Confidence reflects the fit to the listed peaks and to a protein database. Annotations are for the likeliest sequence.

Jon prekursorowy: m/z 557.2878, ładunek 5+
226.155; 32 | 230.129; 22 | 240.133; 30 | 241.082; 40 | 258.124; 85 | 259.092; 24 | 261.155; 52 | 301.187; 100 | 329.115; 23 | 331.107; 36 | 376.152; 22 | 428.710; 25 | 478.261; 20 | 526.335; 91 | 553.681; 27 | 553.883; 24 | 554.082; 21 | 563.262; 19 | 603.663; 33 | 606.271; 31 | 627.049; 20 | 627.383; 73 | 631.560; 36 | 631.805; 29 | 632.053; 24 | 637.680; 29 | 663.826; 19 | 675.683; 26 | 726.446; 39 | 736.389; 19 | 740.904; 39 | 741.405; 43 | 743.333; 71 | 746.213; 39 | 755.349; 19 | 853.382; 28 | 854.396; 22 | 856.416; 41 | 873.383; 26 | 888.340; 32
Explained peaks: y3 at 301.19 | y5 at 526.34 | y6 at 627.38 | y7 at 726.45 | y14²⁺ at 740.90 | y17³⁺ at 603.66 | y19³⁺ at 675.68 | b7 at 873.38 | precursor-H2O⁵⁺ at 553.68 | precursor-NH3⁵⁺ at 553.88 | precursor-NH3⁵⁺ iso1 at 554.08 | y14²⁺ iso1 at 741.41
Rank 1: IKEEEEDTAEKPGKEEDVVTPKPGK, probability 90%
Calculated monoisotopic mass: 2781.3920 Da
Intensity explained: 38%
Backbone bonds with an ion: 8 of 24
From protein: Mediator of DNA damage checkpoint protein 1 (MDC1, Q14676)
Residues: 1839-1863
Protein's organism: Homo sapiens
Observed mass: 2781.403 Da

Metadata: organism=Homo sapiens. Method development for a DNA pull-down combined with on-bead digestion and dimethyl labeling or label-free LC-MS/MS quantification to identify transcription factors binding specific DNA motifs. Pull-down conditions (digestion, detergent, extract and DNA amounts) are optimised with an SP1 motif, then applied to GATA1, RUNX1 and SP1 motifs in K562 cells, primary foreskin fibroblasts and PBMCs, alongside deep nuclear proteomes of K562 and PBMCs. Conditions of this sample: material: peripheral blood mononuclear cell nuclear extract; treatment: none (nuclear proteome); extract: nuclear extract, FASP digest; method: label-free, SAX fractionation; fraction: SAX pH 4. Fragmentation technique: HCD.